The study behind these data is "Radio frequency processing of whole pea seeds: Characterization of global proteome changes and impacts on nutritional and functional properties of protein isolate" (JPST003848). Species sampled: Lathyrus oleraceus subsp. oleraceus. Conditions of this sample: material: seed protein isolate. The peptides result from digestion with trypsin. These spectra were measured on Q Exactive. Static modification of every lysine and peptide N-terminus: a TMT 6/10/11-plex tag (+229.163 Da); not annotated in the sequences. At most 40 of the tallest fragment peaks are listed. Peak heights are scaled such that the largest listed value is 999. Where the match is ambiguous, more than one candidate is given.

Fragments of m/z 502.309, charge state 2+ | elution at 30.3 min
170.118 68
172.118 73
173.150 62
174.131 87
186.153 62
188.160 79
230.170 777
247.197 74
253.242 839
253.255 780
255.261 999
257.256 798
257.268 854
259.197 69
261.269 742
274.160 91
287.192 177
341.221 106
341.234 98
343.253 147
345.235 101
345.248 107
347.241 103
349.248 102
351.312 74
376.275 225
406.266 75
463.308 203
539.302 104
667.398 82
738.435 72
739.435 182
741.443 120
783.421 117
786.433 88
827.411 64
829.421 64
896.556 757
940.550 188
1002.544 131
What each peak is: 343.253 -> b1 +I, 230.170 -> tag ion
Leading candidate: ILQSTGR 0.60
Observed mass: 1002.603 Da